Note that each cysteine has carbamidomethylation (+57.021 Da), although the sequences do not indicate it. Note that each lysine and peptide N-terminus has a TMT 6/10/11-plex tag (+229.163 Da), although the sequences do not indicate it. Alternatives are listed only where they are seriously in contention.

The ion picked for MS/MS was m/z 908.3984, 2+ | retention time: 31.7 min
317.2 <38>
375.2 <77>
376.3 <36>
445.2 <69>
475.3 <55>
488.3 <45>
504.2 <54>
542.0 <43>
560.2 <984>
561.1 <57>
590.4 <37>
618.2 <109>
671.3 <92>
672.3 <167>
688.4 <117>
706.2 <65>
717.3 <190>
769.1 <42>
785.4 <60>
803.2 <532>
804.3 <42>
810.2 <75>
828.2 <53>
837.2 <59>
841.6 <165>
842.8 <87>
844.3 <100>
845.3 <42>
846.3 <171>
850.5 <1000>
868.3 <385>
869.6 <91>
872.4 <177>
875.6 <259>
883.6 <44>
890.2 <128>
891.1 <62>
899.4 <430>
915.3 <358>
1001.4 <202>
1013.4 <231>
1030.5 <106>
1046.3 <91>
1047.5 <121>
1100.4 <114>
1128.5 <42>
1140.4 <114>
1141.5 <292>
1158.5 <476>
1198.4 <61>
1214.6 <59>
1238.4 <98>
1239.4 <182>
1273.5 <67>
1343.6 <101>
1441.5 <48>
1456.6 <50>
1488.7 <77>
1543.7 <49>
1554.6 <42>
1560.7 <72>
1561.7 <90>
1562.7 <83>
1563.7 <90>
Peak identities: y3 375.2 | y4 504.2 | y5 618.2 | y6 717.3 | y7 846.3 | y8 1013.4 | y9 1128.5 | b1 317.2 | b2 445.2 | b3 560.2 | b4 688.4 | b5 803.2 | b8 1198.4 | b10 1441.5 | b11 1554.6 | y8-98 915.3 | y9-98 1030.5 | y10-98 1158.5 | y10-18 1238.4 | y10-17 1239.4 | y11-98 1273.5 | b3-18 542.0 | b4-17 671.3 | b6-98 872.4 | b7-98 1001.4 | b8-98 1100.4 | b9-98 1214.6 | b10-98 1343.6 | b11-98 1456.6 | b12-98 1543.7 | precursor-18^2+ 899.4 | b3 isotope 561.1 | b5 isotope 804.3
Peptide: SQDQDS[Phospho]EVNELSR
Est. probability: 0.99
Modifications: phosphorylation on S6
Calculated mass: 1814.7887 Da
Matched intensity: 57%
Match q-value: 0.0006
Source protein: Zinc finger CCCH domain-containing protein 18 (ZC3H18, Q86VM9)
Location: 78-90
Protein's organism: Homo sapiens
Observed mass: 1814.782 Da

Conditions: The sample was taken from Homo sapiens. The digestion used trypsin. Fragment spectra were generated by CID and measured on Orbitrap Fusion Lumos. Fragment tolerance: 0.5 m/z.